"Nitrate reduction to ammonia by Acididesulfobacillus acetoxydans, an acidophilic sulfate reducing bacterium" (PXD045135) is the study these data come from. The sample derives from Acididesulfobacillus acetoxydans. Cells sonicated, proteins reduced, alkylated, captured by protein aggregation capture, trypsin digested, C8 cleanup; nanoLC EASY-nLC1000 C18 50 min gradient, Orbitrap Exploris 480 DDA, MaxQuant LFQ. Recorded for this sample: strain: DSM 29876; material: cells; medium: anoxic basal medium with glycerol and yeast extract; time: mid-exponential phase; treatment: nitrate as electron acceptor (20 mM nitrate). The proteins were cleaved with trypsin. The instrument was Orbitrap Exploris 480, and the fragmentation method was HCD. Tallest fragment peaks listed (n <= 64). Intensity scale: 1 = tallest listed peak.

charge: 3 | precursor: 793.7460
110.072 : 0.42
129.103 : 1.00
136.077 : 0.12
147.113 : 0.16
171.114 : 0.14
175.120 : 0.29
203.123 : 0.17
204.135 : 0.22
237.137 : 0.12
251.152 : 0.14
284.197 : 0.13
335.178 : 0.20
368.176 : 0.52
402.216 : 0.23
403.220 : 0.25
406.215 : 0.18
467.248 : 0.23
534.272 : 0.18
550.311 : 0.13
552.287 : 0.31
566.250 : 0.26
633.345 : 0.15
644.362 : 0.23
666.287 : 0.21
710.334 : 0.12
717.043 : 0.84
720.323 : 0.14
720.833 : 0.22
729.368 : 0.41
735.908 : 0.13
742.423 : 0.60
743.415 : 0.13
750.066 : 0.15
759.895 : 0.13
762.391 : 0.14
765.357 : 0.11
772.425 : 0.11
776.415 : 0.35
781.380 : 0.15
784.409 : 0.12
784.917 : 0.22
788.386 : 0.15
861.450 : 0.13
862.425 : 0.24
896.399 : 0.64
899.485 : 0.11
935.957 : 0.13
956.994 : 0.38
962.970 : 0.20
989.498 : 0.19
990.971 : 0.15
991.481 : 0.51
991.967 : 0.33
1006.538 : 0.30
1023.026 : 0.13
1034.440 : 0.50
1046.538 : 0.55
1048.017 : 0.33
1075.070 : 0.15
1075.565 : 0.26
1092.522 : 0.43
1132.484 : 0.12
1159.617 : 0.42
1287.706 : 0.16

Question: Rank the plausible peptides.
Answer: MVHVDQADPVKIGQVEVQAMGK
Estimated confidence: 99%

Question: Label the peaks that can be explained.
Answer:
110.072  immonium H
129.103  y1-H2O+
147.113  y1+
171.114  internal-IG
203.123  a2+
204.135  y2+
237.137  internal-VH
335.178  y3+
368.176  b3+
406.215  y4+
467.248  b4+
534.272  y5+
633.345  y6+
644.362  y12++
710.334  b6+
717.043  y20+++
742.423  y14++
750.066  y21+++
759.895  b14++
762.391  y7+
781.380  b7+
861.450  y8+
896.399  b8+
899.485  y17++
956.994  y18++
989.498  y9+
1006.538  y19++
1023.026  b19++
1046.538  y10+
1075.070  y20++
1075.565  y20++ isotope
1092.522  b10+
1159.617  y11+
1287.706  y12+